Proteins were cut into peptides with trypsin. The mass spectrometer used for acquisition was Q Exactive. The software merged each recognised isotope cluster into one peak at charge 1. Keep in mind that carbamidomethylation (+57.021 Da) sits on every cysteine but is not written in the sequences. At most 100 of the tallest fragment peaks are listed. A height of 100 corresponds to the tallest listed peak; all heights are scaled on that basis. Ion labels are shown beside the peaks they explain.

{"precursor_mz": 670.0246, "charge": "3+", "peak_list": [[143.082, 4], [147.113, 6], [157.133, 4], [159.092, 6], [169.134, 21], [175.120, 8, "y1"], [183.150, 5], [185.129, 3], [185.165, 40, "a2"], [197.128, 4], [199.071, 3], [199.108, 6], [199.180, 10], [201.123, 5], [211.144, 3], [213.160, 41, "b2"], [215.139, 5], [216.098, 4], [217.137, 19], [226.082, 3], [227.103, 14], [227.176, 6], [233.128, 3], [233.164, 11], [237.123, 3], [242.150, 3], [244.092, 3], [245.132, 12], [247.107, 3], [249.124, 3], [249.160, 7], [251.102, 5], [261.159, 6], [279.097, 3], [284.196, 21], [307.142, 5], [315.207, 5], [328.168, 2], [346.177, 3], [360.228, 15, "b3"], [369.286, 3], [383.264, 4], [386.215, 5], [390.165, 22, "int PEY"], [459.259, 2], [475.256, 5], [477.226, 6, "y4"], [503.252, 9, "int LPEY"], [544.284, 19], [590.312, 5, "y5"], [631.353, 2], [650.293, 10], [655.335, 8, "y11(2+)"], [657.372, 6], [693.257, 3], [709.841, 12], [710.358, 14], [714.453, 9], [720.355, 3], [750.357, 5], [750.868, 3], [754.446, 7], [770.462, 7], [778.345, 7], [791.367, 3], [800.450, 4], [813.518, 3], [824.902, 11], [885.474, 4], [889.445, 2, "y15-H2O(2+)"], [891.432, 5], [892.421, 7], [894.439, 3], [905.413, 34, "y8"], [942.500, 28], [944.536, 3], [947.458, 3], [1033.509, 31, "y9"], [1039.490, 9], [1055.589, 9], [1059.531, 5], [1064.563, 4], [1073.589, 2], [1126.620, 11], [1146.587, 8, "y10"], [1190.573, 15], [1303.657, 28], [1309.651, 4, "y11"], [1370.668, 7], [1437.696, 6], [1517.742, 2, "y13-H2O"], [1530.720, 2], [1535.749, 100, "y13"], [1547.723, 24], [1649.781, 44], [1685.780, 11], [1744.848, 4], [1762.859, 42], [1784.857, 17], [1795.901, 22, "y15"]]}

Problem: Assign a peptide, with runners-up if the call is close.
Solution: VLFLPEYIKGEEIGMNR
Confidence: 99%

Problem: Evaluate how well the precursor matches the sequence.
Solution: Calculation gives m/z 670.0239, hence an error of +1.0 ppm.

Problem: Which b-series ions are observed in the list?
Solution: b2 and b3.

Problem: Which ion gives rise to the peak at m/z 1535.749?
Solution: At m/z 1535.749: y13, corresponding to the last 13 residues (PEYIKGEEIGMNR), charge 1+.